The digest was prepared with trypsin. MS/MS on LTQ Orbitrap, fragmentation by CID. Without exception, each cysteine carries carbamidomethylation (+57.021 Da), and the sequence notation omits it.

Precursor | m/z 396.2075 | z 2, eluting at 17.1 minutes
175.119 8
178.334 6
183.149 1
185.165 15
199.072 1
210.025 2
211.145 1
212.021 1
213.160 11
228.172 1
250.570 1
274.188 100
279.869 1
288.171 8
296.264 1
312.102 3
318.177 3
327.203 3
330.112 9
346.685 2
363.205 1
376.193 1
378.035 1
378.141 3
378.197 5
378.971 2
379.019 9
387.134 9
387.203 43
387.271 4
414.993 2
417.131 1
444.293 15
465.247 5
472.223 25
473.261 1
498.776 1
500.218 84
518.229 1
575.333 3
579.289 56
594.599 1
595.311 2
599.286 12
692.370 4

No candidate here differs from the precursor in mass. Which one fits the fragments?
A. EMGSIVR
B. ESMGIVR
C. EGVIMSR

Candidate B.

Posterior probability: 98%
Peak identities:
175.12 → y1
185.17 → internal IV-CO
199.07 → b2-H2O
213.16 → internal IV
274.19 → y2
288.17 → y5^2+
330.11 → b3-H2O
387.13 → b4-H2O
387.20 → prec-H2O^2+
387.27 → y3
444.29 → y4
500.22 → b5-H2O
518.23 → b5
575.33 → y5
599.29 → b6-H2O